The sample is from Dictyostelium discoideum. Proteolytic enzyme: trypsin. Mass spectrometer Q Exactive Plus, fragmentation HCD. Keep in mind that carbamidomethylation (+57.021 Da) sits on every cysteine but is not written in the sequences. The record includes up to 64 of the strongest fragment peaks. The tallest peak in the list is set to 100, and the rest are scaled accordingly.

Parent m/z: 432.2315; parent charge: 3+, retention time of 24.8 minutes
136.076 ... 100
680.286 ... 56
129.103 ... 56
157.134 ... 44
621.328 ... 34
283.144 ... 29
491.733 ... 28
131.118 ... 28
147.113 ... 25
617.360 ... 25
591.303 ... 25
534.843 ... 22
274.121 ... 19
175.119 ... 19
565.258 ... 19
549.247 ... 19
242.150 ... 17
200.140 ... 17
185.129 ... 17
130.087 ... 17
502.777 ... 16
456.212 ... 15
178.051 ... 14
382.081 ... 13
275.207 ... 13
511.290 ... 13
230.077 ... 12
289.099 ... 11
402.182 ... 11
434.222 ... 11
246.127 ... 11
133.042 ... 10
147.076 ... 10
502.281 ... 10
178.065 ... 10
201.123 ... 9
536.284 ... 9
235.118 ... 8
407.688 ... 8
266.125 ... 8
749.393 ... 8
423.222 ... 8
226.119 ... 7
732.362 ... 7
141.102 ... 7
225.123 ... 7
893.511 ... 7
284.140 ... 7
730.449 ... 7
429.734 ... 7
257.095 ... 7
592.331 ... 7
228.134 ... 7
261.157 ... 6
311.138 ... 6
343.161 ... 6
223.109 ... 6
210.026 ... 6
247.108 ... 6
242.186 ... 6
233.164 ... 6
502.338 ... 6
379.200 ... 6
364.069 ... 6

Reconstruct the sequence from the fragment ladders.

Precursor (3+) at m/z 432.2315: neutral mass 1293.673 Da.

y ions, from the C-terminus, starting at water plus a proton (19.018):
y1 147.113: +128.095 = K
y2 275.207: +128.094 = K
y4 502.338: +227.131 = possibly A + R, or L/I + N, or Q + V
y5 617.360: +115.022 = D
y6 730.449: +113.089 = L/I
y7 893.511: +163.062 = Y
MH+ - last y ion: 401.17 = a stretch of undetermined residues

b-ion series, N-terminus onward, starting at 1.007 (a proton):
b2 274.121: +273.114 = possibly C(+57.02) + L/I, or S + W
b3 402.182: +128.061 = Q

Sequence with mass gaps: <273.114>QYLD<227.131>KK. L stands for leucine or isoleucine, which have the same mass.

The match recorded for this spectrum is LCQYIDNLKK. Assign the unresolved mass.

Gap 273.114 -> LC(+57.02) (273.115)
Gap 227.131 -> NL (227.127)
Total: 1293.675 Da calculated, 1293.673 Da from the precursor.

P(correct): 99%
Peak annotations: y1-H2O = 129.10, y1-NH3 = 130.09, imm. C(cam) = 133.04, imm. Y = 136.08, y1 = 147.11, a2 = 246.13, b2 = 274.12, y2 = 275.21, IDN internal = 343.16, b3 = 402.18, y8-H2O++ = 502.28, y4 = 502.34, y8-NH3++ = 502.78, y8++ = 511.29, y9++ = 591.30, y5 = 617.36, y6 = 730.45, y7 = 893.51